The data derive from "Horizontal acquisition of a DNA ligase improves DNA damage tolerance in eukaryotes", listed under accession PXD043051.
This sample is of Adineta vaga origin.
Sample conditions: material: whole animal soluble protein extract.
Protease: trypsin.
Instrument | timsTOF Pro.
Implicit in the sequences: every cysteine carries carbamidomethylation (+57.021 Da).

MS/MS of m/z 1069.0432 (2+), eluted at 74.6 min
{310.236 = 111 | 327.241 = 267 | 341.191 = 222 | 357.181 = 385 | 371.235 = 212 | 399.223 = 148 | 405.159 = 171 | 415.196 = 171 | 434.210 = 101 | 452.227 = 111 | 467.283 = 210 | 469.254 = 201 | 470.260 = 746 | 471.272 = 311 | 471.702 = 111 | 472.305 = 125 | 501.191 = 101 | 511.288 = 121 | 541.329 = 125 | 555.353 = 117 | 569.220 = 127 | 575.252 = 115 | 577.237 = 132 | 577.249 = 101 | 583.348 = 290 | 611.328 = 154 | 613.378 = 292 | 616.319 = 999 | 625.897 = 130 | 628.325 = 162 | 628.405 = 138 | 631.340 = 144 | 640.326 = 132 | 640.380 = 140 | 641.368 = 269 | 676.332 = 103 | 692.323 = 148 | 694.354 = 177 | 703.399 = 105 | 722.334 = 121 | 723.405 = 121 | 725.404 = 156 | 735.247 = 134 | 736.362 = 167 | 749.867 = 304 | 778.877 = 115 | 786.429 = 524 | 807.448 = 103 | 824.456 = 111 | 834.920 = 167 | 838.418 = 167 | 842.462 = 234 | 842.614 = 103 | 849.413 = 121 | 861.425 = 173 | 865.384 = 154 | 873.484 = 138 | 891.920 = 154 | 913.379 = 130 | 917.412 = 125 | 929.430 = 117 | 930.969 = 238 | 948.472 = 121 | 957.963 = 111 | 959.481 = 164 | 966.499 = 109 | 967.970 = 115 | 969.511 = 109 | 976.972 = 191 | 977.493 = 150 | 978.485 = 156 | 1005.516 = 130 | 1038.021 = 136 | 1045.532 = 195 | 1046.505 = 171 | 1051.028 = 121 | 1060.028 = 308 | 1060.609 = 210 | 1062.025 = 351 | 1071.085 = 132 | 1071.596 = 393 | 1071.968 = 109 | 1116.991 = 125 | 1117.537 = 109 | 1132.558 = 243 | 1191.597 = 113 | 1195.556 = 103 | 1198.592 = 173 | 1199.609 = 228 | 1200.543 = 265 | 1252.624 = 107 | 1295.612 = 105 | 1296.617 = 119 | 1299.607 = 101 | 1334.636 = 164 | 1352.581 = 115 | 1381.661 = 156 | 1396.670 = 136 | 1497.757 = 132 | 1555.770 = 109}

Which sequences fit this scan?
AIGIDLGTTYSCVGIFQHGK
Estimated probability: 99%

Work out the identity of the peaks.
  341.191 y3
  399.223 int. IGID
  452.227 y4-17
  469.254 y4
  470.260 b5
  555.353 a6
  583.348 b6
  616.319 y5
  723.405 b8-18
  786.429 y7
  824.456 b9-18
  842.462 b9
  891.920 y16^2
  948.472 y17^2
  967.970 y18-18^2
  976.972 y18^2
  1005.516 b10
  1045.532 y9
  1060.028 p-18^2
  1132.558 y10
  1295.612 y11
  1296.617 y11 isotope
  1396.670 y12

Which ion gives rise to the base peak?
m/z 616.319, ion y5, the last 5 residues (FQHGK), charge 1+.

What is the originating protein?
Heat shock protein 70 (XAT740_LOCUS32156, A0A815IB00, Adineta ricciae), residues 7 to 26; number of other genes with the same peptide: 18.

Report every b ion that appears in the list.
b5, b6, b9 and b10.